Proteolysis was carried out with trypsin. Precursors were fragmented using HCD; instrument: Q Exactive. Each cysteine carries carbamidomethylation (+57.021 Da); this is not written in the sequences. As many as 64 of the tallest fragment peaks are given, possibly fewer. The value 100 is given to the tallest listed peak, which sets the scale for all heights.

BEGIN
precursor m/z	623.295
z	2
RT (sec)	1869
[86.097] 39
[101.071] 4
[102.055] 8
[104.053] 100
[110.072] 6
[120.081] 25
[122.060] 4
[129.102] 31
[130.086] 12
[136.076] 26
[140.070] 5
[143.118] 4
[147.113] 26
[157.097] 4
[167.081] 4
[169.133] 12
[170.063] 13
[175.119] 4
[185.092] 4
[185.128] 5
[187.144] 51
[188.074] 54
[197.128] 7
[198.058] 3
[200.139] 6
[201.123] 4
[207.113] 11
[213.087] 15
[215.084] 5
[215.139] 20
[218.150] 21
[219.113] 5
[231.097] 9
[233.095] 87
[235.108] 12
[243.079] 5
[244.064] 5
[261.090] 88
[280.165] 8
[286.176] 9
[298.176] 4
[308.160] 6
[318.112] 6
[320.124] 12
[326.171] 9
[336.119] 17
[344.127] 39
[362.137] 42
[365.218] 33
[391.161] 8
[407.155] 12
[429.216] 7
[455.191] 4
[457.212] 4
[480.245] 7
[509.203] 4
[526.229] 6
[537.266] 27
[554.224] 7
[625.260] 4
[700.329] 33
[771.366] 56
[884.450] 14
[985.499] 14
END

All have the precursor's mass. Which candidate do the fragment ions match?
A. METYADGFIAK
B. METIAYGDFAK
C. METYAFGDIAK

Answer: B
How many b and y ions match? 6 for A, 11 for B and 6 for C.

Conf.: confident, 99%
Peak labels:
86.097  L/I immonium
102.055  E immonium
104.053  M immonium
120.081  F immonium
129.102  y1-H2O
130.086  y1-NH3
136.076  Y immonium
147.113  y1
185.128  internal IA
187.144  internal TI-CO
197.128  internal TI-H2O
200.139  y2-H2O
201.123  y2-NH3
207.113  internal AY-CO
213.087  internal ET-H2O
215.139  internal TI
218.150  y2
219.113  internal FA
231.097  internal ET
233.095  a2
235.108  internal AY
243.079  b2-H2O
261.090  b2
286.176  internal TIA
320.124  internal GDF
336.119  internal YGD
344.127  b3-H2O
362.137  b3
365.218  y3
391.161  internal GDFA
407.155  internal AYGD
457.212  b4-H2O
480.245  y4
537.266  y5
700.329  y6
771.366  y7
884.450  y8
985.499  y9